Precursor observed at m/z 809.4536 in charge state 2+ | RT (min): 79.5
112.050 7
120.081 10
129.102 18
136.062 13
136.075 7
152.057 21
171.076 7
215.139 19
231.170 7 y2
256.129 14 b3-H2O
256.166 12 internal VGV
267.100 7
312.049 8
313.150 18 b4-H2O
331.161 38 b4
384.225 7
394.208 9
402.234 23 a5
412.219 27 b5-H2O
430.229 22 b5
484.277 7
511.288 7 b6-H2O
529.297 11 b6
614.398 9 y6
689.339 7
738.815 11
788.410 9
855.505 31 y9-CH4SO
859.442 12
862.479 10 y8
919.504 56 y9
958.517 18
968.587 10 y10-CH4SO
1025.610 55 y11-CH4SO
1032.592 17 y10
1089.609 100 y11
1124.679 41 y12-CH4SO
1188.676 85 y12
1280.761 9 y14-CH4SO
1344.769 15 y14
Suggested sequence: SSVGVVGLGTM(ox)GRGIVI [99%]
Modifications: oxidation on M11
Molecular formula: C69H124N20O22S
Precursor mass error: +0.4 ppm
Share of listed intensity explained: 76%
Bonds covered: 9 of 16
Observed mass: 1616.893 Da
Residues the ladder does not order: S1-V3, T10-M11, G12-I15, V16-I17

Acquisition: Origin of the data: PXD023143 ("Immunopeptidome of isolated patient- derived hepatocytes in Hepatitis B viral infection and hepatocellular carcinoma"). The origin of the sample is Homo sapiens. Sample conditions: extract: HLA-I bound peptides (immunoprecipitation). The experiment did not involve protease digestion of the sample. The instrument was Orbitrap Fusion Lumos, and the fragmentation method was HCD.